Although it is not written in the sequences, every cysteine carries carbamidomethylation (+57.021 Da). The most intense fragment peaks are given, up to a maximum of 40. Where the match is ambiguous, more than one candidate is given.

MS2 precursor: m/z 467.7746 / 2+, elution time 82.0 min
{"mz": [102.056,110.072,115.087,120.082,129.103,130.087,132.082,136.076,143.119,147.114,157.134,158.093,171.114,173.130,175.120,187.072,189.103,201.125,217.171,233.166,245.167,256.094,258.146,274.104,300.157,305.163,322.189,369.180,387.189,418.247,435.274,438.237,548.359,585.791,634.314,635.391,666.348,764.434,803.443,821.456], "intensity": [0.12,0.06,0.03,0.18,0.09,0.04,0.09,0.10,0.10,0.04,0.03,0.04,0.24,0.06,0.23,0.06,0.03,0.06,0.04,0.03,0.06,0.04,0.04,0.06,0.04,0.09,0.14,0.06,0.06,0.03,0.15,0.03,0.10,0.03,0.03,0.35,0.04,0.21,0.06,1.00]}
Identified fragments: 175.12: y1, 322.19: y2, 435.27: y3, 548.36: y4, 635.39: y5, 764.43: y6, 821.46: y7, 171.11: b2, 300.16: b3, 387.19: b4, 158.09: y1-NH3, 305.16: y2-NH3, 418.25: y3-NH3, 803.44: y7-H2O, 369.18: b4-H2O, 143.12: a2, 173.13: int SL-CO, 187.07: int GE, 201.13: int SL, 256.09: int GES-H2O, 274.10: int GES, 102.06: immonium E, 120.08: immonium F
Potential peptides:
- IGESLIFR (prob. 0.99)
Modifications: none
Theoretical neutral mass: 933.5284 Da
Mass error: +6.7 ppm
Matched intensity: 81%
Bond coverage: 7 of 7
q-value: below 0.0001
Precursor neutral mass: 933.535 Da

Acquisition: Sample organism: Candida albicans. Sample details: material: isolated mitochondria; extract: FASP trypsin digest. The digesting enzyme was trypsin. Precursors were fragmented using HCD; instrument: LTQ Orbitrap Elite.